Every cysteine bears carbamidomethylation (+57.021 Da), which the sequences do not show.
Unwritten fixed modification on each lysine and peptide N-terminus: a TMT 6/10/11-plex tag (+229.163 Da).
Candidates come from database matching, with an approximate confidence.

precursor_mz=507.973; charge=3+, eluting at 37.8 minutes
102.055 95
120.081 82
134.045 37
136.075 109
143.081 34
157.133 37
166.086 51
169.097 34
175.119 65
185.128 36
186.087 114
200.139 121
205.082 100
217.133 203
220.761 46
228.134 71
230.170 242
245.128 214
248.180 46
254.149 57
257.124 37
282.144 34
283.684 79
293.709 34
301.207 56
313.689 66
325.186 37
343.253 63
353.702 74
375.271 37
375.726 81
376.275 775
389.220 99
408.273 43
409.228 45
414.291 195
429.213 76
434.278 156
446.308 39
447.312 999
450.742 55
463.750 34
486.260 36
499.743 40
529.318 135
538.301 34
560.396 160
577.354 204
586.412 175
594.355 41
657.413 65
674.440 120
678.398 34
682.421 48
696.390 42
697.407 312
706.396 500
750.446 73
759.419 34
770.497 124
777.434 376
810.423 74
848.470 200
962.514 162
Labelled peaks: 376.275 = y1 +K; 447.312 = y2 +A; 560.396 = y3 +L; 674.440 = y4 +N; 301.207 = b1 +A; 414.291 = b2 +L; 577.354 = b3 +Y; 706.396 = b4 +E; 777.434 = b5 +A; 848.470 = b6 +A; 962.514 = b7 +N; 657.413 = y4-NH3; 759.419 = b5-H2O; 678.398 = a4; 143.081 = AA internal; 157.133 = LA-CO internal; 185.128 = LA internal; 186.087 = AN internal; 200.139 = NL-CO internal; 228.134 = NL internal; 257.124 = AAN internal; 102.055 = Imm-E; 136.075 = Imm-Y; 230.170 = intact tag
Candidates:
#1 ALYEAANLAK: 99%
Modified residues: only the fixed ones
Elemental formula: C64[13C]8H118N14[15N]2O19
Explained intensity: 60%
Bond coverage: 9 of 9
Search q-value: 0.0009
Protein's organism: Oceanidesulfovibrio marinus
Neutral mass: 1520.897 Da
Termini: one end was not made by the enzyme
Stretches of unproven order: none

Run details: The origin of the sample is Oceanidesulfovibrio marinus. Experimental condition: run type: fraction series; strain: CS1; material: cells. Proteins were subjected to digestion with trypsin. MS instrument: Q Exactive Plus | fragmentation: HCD.